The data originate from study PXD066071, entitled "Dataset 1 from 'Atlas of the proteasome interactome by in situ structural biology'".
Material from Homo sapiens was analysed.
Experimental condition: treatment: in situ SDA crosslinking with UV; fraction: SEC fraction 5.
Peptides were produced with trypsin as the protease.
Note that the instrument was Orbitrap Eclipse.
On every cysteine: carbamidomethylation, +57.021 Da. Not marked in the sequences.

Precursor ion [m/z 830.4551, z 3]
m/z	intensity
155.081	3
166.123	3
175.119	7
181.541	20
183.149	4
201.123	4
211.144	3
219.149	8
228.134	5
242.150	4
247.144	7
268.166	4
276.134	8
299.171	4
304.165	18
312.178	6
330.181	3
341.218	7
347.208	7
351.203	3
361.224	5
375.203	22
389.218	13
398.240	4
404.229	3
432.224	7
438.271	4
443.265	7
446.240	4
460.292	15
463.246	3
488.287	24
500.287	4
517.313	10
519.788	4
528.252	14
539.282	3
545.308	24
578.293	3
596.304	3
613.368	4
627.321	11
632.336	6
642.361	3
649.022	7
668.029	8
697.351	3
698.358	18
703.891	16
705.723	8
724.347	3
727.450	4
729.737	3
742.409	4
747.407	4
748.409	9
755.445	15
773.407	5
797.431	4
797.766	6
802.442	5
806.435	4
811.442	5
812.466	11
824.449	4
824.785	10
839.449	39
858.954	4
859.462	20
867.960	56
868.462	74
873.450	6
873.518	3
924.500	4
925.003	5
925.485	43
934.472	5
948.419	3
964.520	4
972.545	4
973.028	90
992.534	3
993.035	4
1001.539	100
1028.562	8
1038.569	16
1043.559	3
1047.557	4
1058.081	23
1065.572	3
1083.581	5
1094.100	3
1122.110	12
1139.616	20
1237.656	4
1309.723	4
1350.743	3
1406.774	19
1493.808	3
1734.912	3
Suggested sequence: VFGALGPIGPSSPGLTLGGLAVSEHR 99%
Chemical formula: C112H181N31O33 | Share of listed intensity explained: 82% | Cleavages seen: 23 of 25 | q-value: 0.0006 | Source protein: Prostate tumor-overexpressed gene 1 protein (PTOV1, Q86YD1) | Protein positions: 62-87
What each peak is:
internal-GP	155.081
y1	175.119
internal-PI-CO	183.149
internal-PI	211.144
a2	219.149
internal-LGG	228.134
internal-GAL	242.150
b2	247.144
internal-LGP	268.166
internal-FGA	276.134
internal-GALG	299.171
b3	304.165
y2	312.178
internal-LGGL	341.218
a4	347.208
b4	375.203
internal-FGAL	389.218
a5	460.292
y9^2	463.246
b5	488.287
a6	517.313
y10^2	519.788
y4	528.252
internal-PIGPSS	539.282
b6	545.308
y5	627.321
b7	642.361
y6	698.358
y14^2	703.891
a8	727.450
y15^2	747.407
y24^3	748.409
b8	755.445
y25^3	797.431
y25^3 isotope	797.766
y7	811.442
b9	812.466
p-H2O^3	824.449
p-NH3^3	824.785
y17^2	839.449
y18-H2O^2	858.954
y18^2	867.960
y8	868.462
y19^2	924.500
y19^2 isotope	925.003
y9	925.485
y20-NH3^2	964.520
y20^2	973.028
y21-H2O^2	992.534
y21-NH3^2	993.035
y21^2	1001.539
y10	1038.569
y22^2	1058.081
b12-H2O	1065.572
b12	1083.581
y24^2	1122.110
y11	1139.616
b14	1237.656
y13	1309.723
b15	1350.743
y14	1406.774
y15	1493.808
y18	1734.912